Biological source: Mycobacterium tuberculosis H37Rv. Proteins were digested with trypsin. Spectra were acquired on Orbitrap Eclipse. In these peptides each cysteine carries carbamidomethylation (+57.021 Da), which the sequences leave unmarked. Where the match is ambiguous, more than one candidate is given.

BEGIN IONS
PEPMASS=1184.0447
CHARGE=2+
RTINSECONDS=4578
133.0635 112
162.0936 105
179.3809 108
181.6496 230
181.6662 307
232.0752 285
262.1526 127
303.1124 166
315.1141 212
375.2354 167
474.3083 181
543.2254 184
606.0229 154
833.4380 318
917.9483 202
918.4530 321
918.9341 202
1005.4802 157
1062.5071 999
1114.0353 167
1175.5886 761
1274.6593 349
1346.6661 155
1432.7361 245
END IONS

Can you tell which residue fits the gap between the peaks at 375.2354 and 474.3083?
The residue matching the gap of 99.0729 is valine (V), residue mass 99.0684.

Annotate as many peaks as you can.
232.08 -> b2+, 262.15 -> y2+, 303.11 -> b3+, 375.24 -> y3+, 474.31 -> y4+, 833.44 -> y7+, 917.95 -> y18++, 918.45 -> y18++ isotope, 1005.48 -> y9+, 1062.51 -> y10+, 1175.59 -> y11+, 1274.66 -> y12+, 1432.74 -> y14+

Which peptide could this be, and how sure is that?
* ACATEPTGM(ox)SAVLGGDETEVLSR [near certain]